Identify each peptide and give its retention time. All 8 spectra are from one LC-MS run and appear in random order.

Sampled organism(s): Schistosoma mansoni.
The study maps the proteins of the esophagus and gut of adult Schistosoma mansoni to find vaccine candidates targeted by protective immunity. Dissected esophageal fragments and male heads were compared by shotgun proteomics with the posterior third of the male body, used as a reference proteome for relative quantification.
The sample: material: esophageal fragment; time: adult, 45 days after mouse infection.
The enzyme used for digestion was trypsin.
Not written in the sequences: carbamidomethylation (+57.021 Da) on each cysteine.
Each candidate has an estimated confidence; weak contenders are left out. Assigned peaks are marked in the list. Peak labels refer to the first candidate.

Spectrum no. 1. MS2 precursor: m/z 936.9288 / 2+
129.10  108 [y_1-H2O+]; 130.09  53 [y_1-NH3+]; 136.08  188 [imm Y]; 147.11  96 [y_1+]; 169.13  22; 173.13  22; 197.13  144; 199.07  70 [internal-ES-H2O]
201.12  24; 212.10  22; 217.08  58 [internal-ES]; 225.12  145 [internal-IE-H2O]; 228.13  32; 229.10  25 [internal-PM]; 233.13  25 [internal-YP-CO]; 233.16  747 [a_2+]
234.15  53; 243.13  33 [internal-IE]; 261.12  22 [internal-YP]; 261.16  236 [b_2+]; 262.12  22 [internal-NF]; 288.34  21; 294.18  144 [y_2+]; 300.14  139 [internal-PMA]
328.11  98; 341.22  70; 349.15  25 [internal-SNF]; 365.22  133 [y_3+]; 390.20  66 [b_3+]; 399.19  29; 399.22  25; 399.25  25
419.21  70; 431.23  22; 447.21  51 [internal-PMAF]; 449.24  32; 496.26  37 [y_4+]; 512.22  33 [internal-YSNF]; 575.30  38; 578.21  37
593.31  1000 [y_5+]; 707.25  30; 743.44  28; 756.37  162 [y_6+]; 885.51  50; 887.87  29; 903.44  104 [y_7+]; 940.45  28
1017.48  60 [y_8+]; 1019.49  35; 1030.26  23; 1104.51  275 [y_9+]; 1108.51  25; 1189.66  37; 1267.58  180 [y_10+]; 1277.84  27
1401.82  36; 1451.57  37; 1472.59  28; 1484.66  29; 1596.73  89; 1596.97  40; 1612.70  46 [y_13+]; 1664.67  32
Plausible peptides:
#1 FIESEYSNFYPMAFK [99%]
Eluted at 66.8 min

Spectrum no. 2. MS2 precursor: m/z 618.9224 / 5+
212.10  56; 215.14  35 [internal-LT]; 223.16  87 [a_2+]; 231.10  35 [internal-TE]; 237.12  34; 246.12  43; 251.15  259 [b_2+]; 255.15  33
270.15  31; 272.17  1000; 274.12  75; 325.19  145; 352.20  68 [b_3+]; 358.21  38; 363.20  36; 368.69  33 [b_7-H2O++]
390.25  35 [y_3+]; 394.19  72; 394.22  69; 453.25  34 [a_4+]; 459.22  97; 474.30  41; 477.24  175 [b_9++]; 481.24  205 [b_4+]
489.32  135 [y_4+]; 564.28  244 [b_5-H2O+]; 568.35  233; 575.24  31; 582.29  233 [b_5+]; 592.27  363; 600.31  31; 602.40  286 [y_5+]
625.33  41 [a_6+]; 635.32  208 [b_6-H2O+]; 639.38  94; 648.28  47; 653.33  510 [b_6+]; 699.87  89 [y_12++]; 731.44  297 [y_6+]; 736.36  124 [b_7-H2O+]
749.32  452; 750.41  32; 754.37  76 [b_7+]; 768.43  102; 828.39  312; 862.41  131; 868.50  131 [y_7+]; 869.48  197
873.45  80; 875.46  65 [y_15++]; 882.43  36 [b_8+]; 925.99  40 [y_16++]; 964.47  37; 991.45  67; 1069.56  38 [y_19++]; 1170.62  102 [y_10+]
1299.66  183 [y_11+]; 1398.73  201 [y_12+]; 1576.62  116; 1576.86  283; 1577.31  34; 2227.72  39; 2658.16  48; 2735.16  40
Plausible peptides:
#1 HLTETATQATSVTTHIVESSQHEIVSKR [99%]
Eluted at 46.9 min

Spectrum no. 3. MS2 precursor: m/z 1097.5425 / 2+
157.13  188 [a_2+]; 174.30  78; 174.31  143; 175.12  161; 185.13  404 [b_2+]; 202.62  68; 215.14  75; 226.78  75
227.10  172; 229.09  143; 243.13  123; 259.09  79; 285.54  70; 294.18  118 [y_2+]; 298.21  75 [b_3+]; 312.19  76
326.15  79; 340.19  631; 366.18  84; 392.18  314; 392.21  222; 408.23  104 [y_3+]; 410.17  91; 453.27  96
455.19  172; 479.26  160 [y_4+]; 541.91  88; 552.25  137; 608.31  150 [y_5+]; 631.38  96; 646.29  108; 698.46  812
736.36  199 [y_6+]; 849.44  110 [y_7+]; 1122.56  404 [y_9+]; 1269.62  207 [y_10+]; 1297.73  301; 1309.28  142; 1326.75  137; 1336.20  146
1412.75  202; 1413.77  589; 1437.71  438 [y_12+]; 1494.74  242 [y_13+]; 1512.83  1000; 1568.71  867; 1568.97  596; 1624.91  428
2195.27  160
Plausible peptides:
#1 ALLEGDTGPAFSWLQEANFK [99%]
Eluted at 76.2 min

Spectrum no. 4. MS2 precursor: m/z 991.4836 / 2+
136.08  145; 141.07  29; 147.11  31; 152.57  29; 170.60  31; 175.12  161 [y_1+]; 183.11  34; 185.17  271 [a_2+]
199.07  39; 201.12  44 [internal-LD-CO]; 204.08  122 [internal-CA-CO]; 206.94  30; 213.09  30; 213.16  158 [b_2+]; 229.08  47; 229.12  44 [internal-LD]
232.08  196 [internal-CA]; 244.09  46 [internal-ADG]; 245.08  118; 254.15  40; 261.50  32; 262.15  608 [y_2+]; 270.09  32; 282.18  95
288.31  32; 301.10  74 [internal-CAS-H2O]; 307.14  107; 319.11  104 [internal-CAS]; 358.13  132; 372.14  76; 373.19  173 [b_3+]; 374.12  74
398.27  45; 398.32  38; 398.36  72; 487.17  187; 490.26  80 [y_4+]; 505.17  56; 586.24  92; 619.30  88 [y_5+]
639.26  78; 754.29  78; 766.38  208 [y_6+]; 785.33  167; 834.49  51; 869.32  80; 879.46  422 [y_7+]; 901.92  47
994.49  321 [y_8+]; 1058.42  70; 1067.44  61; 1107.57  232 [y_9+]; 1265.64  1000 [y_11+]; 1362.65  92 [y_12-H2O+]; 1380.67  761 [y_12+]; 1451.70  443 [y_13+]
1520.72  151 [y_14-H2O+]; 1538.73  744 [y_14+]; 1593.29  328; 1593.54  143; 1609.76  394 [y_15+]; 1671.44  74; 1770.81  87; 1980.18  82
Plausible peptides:
#1 IVCASADGTLDLFELDSR [99%]
Eluted at 68.5 min

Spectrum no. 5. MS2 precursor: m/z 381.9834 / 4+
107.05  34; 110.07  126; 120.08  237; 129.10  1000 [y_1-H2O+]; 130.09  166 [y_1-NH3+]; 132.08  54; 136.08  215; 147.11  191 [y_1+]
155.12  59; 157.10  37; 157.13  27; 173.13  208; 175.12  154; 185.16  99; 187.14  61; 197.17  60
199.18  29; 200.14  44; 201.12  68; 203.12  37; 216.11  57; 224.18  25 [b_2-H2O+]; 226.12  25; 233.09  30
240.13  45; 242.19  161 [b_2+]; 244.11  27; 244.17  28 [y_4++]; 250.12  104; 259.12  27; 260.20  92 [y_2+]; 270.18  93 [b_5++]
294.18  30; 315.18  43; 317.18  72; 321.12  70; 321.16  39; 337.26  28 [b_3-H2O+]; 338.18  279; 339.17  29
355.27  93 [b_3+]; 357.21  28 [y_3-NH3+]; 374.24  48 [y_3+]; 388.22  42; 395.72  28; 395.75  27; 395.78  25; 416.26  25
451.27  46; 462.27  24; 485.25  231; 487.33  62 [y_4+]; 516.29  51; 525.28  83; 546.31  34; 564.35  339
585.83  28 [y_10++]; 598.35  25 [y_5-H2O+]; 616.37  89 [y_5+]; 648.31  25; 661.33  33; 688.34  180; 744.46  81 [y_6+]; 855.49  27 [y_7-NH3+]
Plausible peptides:
#1 IKLPSNQKEINLK [99%]
Eluted at 33.2 min

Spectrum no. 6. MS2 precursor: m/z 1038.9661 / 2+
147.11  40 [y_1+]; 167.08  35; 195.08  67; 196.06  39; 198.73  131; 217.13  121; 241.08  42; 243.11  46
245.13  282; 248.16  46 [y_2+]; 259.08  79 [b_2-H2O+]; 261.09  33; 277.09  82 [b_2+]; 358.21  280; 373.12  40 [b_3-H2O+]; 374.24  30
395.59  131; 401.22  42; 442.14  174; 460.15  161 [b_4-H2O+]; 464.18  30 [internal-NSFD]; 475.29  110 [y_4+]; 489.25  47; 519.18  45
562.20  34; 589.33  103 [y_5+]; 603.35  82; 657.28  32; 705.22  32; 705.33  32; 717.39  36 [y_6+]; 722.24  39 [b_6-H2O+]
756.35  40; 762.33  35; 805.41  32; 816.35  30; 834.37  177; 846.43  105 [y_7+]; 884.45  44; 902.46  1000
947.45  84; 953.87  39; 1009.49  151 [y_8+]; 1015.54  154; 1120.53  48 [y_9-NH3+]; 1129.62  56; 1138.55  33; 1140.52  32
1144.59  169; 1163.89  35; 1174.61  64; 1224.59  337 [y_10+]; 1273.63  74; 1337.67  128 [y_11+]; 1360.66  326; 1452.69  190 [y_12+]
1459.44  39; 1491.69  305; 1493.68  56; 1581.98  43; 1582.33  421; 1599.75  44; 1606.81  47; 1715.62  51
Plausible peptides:
#1 EM[+15.9949]NSFDISQYEQNQVTK [99%]
Another precursor seems to contribute: VKPFLMSEEIPSDQTGAVK, 2+, precursor 1038.54. Ions: 374.24 is y_4+ | 603.35 is y_6+ | 805.41 is y_8+ | 902.46 is y_9+ | 1015.54 is y_10+ | 1144.59 is y_11+ | 1273.63 is y_12+ | 1360.66 is y_13+ | 1491.69 is y_14+
Eluted at 49.2 min

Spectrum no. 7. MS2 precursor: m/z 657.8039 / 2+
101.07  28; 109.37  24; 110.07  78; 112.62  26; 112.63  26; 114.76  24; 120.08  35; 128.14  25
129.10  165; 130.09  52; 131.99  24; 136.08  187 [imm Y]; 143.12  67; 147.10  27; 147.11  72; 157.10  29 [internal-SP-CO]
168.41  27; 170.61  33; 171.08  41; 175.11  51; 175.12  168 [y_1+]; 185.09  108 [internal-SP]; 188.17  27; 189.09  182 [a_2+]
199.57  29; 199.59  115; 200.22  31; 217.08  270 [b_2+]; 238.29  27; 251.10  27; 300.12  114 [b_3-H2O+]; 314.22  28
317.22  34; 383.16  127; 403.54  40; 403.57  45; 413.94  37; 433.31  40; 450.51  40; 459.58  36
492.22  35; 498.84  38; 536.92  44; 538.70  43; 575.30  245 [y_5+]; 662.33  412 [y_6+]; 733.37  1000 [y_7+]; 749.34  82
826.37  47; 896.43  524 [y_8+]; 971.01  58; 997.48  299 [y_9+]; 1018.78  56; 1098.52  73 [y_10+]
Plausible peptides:
#1 SETTYASPTAMR [99%]
Eluted at 30.7 min

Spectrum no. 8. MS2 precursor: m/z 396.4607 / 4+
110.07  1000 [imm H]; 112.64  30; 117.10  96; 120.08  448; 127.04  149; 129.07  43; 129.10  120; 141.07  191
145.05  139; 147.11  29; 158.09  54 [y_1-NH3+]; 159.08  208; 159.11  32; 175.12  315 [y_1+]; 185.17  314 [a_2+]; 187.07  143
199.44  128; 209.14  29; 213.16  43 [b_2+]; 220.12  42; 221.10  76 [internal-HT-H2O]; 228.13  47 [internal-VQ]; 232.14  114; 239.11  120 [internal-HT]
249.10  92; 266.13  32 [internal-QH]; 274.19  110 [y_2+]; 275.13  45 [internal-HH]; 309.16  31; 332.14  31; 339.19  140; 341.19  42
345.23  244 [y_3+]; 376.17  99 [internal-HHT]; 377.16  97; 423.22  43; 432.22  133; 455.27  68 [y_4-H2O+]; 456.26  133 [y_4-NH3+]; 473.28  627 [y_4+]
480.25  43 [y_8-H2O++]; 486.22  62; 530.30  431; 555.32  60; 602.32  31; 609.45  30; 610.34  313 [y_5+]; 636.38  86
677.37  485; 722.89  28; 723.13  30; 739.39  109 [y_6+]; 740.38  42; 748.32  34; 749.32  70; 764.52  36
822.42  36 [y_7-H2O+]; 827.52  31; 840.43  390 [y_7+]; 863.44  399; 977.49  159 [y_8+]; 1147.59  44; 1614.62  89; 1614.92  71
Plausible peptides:
#1 IVQQHHTEHQAVR [99%]
Eluted at 16.6 min